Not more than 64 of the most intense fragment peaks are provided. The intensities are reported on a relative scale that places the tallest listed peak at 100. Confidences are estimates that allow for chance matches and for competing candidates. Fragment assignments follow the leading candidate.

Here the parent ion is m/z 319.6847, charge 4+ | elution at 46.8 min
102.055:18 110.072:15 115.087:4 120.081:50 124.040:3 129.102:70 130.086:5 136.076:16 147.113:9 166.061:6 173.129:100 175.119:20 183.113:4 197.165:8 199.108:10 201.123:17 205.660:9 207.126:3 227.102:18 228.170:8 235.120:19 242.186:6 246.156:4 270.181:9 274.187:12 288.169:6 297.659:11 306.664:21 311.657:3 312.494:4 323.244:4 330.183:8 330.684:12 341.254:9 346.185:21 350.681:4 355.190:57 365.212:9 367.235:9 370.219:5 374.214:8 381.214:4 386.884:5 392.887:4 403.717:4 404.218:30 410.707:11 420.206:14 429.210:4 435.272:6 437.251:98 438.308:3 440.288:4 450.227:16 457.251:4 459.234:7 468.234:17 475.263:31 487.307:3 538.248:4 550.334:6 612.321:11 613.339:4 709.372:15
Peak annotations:
- y1 +R, 175.119
- y2 +A, 246.156
- y3 +Q, 374.214
- y4 +T, 475.263
- y5 +H, 612.321
- y5^2, 306.664
- y6 +P, 709.372
- y6^2, 355.190
- y8^2 +PE, 468.234
- y8^3, 312.494
- y10^3 +KI, 392.887
- b2 +VK, 228.170
- b3 +I, 341.254
- b4 +P, 438.308
- y4-18, 457.251
- y5-18^2, 297.659
- y6-18^2, 346.185
- y7-18^2, 410.707
- y8-18^2, 459.234
- b3-18, 323.244
- immonium E, 102.055
- immonium H, 110.072
Proposed peptides: {"VKIPEPHTQAR": "99%"}
Elemental formula: C56H94N18O16; Precursor mass error: +0.1 ppm; Species: Homo sapiens; Stretches of unproven order: none

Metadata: Species of origin: Homo sapiens. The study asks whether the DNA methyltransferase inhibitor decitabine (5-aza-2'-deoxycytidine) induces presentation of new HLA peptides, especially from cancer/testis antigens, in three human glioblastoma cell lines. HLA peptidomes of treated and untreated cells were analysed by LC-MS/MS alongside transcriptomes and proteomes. The sample: material: glioblastoma cell line cells. Peptides were fragmented with HCD.